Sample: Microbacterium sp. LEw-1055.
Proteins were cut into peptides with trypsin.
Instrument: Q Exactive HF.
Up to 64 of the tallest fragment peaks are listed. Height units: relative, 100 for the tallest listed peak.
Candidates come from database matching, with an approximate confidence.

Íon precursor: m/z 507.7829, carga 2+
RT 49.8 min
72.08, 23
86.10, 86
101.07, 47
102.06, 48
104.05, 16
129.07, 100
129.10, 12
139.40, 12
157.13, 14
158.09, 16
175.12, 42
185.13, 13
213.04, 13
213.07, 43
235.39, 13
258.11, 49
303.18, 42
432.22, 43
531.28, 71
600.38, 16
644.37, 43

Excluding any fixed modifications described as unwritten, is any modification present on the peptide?
No, none.

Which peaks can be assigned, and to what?
- y(1) +R, 175.12
- y(3) +GA, 303.18
- y(4) +E, 432.22
- y(5) +V, 531.28
- y(6) +I, 644.37
- b(2) +GA, 129.07
- b(3) +E, 258.11
- y(1)-NH3, 158.09
- a(2), 101.07
- immonium V, 72.08
- immonium L/I, 86.10
- immonium E, 102.06

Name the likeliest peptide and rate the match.
1. GAELIVEGAR, probability 0.99

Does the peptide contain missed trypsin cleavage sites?
Missed sites: 0.

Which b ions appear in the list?
b2 and b3.

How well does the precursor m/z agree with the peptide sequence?
The computed m/z is 507.7826; the error is therefore +0.7 ppm.

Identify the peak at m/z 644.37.
The signal at m/z 644.37 is annotated y(6): the last 6 residues (IVEGAR), charge 1+.